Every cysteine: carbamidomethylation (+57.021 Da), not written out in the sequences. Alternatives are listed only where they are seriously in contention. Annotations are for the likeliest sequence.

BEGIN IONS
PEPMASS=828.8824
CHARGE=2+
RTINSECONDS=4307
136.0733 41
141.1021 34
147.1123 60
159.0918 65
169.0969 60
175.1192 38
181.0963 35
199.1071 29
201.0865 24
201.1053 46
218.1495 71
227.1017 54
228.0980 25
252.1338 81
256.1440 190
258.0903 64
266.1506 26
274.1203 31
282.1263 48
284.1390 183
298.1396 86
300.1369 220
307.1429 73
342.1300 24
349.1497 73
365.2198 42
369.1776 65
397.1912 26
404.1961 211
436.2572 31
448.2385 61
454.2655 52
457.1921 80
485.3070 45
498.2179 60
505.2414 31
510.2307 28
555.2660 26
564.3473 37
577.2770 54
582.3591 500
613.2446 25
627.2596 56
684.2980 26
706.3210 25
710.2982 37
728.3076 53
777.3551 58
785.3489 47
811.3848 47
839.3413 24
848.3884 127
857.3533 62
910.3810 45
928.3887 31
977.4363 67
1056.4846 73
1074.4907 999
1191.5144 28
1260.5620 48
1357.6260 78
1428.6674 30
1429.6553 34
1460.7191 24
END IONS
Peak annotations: 147.1123 y1; 218.1495 y2; 448.2385 y4; 577.2770 y5; 706.3210 y6; 777.3551 y7; 848.3884 y8; 977.4363 y9; 1074.4907 y10; 1260.5620 y11; 1357.6260 y12; 1428.6674 y13; 300.1369 b3; 397.1912 b4; 1056.4846 y10-H2O; 282.1263 b3-H2O; 1191.5144 b11-H2O; 201.1053 a2; 141.1021 internal-PA-CO; 169.0969 internal-PA; 199.1071 internal-PE-CO; 201.0865 internal-EA; 227.1017 internal-PE; 256.1440 internal-PW-CO; 266.1506 internal-PAP; 284.1390 internal-PW; 298.1396 internal-PEA; 369.1776 internal-PEAA; 498.2179 internal-PEAAE; 510.2307 internal-PWPE; 627.2596 internal-PEAAEE; 159.0918 imm W
ID: MPAPWPEAAEETEAK
Conf.: confident, 99%
Modified residues: none; Formula: C73H109N17O25S; Calculated monoisotopic mass: 1655.7501 Da; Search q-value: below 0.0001; Protein match: SAM-dependent MTase RsmB/NOP-type domain-containing protein (g.38888, A0A1B6ENU2); Position in protein: 22-36; Stretches of unproven order: M1-P2, T12-E13

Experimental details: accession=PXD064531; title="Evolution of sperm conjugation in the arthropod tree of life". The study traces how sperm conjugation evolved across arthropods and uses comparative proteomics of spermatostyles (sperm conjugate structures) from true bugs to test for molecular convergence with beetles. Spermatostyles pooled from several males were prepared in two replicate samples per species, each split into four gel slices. The sample: organism: Cuerna striata; material: spermatostyles (pooled from several males); extract: SDS-PAGE gel slice, in-gel tryptic digest; fraction: gel slice 2. Cleaved with trypsin. The peptides were measured on Orbitrap Fusion Lumos.